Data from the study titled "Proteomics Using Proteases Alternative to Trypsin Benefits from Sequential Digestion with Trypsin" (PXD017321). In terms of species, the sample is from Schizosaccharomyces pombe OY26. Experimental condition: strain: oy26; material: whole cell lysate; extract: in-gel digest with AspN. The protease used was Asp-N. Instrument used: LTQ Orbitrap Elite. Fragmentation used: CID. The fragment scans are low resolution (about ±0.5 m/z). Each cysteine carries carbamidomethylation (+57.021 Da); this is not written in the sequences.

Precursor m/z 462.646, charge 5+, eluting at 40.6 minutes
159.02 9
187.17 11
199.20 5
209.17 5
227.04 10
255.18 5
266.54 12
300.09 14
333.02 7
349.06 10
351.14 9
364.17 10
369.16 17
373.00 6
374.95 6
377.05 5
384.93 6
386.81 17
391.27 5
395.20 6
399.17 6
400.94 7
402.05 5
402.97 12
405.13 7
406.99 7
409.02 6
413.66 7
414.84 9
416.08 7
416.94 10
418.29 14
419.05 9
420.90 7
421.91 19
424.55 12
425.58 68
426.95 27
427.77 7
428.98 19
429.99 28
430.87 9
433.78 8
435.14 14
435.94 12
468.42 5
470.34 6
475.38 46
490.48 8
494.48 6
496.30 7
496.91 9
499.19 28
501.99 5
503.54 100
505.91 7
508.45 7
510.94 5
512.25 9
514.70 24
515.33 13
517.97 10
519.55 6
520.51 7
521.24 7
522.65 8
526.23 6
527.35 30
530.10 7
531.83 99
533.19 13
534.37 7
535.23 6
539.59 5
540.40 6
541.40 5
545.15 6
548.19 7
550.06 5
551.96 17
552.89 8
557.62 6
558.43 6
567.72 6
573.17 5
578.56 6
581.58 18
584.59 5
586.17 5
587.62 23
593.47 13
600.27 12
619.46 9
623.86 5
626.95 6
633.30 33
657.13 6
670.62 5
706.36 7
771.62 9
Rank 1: DALIVKKPETQAHATSSPAHAH
Chance of being right: 99%
Theoretical neutral mass: 2308.1924 Da
Intensity explained: 10%
Backbone bonds with an ion: 9 of 21
From protein: Cytochrome b-c1 complex subunit 7 (qcr7, O74533)
Residues: 116-137
Observed mass: 2308.194 Da
Stretches of unproven order: D1-A2, P8-T15, S16-P18, A21-H22
Identified fragments:
- y18+++, 633.30
- y4, 435.14
- b3, 300.09
- b2, 187.17
- y2, 227.04
- y3, 364.17
- y15++, 771.62
- a2, 159.02
- b5, 512.25
- y7, 706.36